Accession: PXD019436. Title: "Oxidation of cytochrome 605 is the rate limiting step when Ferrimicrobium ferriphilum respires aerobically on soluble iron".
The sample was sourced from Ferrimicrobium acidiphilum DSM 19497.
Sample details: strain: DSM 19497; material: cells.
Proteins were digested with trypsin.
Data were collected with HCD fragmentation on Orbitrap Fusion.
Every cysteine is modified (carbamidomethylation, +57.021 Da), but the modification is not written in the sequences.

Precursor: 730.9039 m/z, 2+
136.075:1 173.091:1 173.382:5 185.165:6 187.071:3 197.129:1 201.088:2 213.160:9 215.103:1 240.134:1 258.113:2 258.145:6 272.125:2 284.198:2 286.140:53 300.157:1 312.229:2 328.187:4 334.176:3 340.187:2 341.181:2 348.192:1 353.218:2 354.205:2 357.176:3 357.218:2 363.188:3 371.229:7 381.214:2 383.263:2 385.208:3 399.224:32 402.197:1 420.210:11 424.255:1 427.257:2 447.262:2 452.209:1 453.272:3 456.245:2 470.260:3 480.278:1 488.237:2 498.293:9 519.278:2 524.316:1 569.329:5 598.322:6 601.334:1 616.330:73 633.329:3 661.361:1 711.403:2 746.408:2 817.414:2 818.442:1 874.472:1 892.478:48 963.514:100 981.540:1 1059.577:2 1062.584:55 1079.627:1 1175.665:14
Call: ADVLVAYLPVGSEK - 99%
PTMs: none; Formula: C67H109N15O21; Calculated monoisotopic mass: 1459.7922 Da; Explained intensity: 89%; Bonds covered: 9 of 13; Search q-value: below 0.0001; Organism: Ferrimicrobium acidiphilum; Precursor neutral mass: 1459.793 Da; Residues the ladder does not order: A1-D2, Y7-L8, S12-K14
Assigned peaks: 363.188 is y3+ | 420.210 is y4+ | 519.278 is y5+ | 616.330 is y6+ | 892.478 is y8+ | 963.514 is y9+ | 1062.584 is y10+ | 1175.665 is y11+ | 187.071 is b2+ | 286.140 is b3+ | 399.224 is b4+ | 498.293 is b5+ | 569.329 is b6+ | 402.197 is y4-H2O+ | 598.322 is y6-H2O+ | 711.403 is y7-H2O+ | 874.472 is y8-H2O+ | 381.214 is b4-H2O+ | 480.278 is b5-H2O+ | 258.145 is a3+ | 371.229 is a4+ | 185.165 is int. VL-CO | 197.129 is int. PV | 213.160 is int. VL | 215.103 is int. DV | 284.198 is int. LVA | 312.229 is int. VLV | 328.187 is int. DVL | 334.176 is int. VAY | 341.181 is int. PVGS | 348.192 is int. AYL | 383.263 is int. VLVA | 427.257 is int. DVLV | 447.262 is int. LVAY | 136.075 is immonium Y